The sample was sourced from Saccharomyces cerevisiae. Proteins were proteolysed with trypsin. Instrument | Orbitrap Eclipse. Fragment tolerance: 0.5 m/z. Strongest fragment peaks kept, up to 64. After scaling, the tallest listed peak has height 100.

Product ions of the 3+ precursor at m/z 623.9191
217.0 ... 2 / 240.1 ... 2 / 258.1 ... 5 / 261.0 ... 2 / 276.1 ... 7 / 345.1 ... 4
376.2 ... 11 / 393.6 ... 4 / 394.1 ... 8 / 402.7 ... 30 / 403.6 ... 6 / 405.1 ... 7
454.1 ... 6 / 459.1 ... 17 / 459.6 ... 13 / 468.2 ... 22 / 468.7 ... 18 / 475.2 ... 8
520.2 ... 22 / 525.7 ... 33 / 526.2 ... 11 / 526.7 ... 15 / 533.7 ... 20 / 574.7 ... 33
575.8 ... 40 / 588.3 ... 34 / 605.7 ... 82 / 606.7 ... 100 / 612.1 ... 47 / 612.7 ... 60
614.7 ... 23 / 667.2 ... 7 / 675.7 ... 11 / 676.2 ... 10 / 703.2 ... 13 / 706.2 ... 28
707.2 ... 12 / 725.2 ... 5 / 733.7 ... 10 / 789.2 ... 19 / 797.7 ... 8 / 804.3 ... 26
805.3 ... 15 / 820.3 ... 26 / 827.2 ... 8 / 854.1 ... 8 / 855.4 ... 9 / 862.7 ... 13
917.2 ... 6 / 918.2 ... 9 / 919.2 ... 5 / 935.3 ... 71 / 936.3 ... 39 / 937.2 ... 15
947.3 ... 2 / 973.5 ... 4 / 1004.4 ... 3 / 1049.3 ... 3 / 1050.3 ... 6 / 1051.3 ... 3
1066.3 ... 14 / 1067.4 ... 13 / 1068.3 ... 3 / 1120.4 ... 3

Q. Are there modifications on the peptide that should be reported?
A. No, none to report.

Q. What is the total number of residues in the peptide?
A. Length: 15 residues.

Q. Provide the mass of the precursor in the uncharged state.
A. 1868.735 Da, where the mass equals 3 times (m/z − 1.00728).

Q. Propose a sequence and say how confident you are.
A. SEKENDTMDNWDEEK
Reliability: almost certain, 99%
Next best: nothing close

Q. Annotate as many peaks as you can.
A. 217.0 b2, 258.1 y2-H2O, 276.1 y2, 345.1 b3, 393.6 b7-H2O++, 402.7 b7++, 405.1 y3, 459.1 b8-H2O++ or y7-H2O++, 468.2 y7++ or b8++, 520.2 y4, 525.7 b9++, 533.7 y8++, 588.3 b5, 675.7 b11++, 703.2 b6, 706.2 y5, 707.2 y5 iso1, 733.7 b12++, 797.7 b13++, 804.3 b7, 805.3 b7 iso1, 820.3 y6, 827.2 y13++, 862.7 b14++, 935.3 y7 or b8, 1049.3 y8-NH3, 1050.3 b9, 1051.3 b9 iso1, 1066.3 y8

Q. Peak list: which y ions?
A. y2, y3, y4, y5, y6, y8 and y13.